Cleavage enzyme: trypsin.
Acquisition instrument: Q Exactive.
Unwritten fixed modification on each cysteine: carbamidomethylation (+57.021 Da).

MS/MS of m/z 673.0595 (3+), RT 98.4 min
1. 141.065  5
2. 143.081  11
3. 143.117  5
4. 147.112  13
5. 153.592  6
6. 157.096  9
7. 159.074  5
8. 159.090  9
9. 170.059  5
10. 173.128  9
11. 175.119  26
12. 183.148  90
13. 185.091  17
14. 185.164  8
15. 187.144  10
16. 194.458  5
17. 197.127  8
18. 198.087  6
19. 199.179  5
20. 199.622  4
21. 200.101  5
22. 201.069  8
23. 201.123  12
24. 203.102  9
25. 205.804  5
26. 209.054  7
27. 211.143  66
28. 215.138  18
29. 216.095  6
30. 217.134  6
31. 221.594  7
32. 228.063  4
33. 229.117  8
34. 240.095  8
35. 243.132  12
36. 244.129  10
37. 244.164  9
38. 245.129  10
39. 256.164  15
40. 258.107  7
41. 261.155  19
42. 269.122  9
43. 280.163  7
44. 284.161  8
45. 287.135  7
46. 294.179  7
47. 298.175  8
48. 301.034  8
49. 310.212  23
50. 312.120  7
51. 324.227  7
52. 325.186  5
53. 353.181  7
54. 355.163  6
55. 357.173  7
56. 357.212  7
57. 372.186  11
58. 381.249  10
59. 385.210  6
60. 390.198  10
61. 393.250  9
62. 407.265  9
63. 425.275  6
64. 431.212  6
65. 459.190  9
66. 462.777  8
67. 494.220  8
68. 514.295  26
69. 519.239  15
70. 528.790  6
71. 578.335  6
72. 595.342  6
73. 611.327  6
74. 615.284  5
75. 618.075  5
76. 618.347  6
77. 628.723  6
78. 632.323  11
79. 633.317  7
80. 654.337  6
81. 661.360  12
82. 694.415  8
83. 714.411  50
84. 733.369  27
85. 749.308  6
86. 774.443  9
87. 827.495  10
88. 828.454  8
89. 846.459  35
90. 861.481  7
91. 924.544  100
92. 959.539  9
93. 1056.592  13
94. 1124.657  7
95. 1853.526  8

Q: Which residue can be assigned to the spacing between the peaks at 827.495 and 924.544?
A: The interval measures 97.049 and matches proline (P), residue mass 97.053.

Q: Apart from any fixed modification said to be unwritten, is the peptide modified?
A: None to report.

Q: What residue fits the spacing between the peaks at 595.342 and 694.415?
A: It works out to 99.073, which fits valine (V) (residue mass 99.068).

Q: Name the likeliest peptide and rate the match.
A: AALEPIVAQSLPISLPLER - 99%

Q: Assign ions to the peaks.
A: {"175.119": "y1 +R", "514.295": "y4 +PLE", "714.411": "y6 +SL", "827.495": "y7 +I", "924.544": "y8 +P", "462.777": "y8^2+", "1124.657": "y10 +SL", "143.081": "b2 +AA", "256.164": "b3 +L", "385.210": "b4 +E", "595.342": "b6 +PI", "694.415": "b7 +V", "287.135": "y2-NH3", "618.347": "y11-NH3^2+", "357.212": "a4", "280.163": "int(SLP-H2O)", "298.175": "int(SLP)", "310.212": "int(PIV)", "324.227": "int(LPI)", "381.249": "int(PIVA)"}
Another precursor seems to contribute: TTVEQIMSAPILTIEENK/3 at m/z 673.02, with y1 147.112, b2 203.102, y2 261.155, y3 390.198, b4 431.212, y4 519.239, y5 632.323, y6 733.369, y8 959.539, y9 1056.592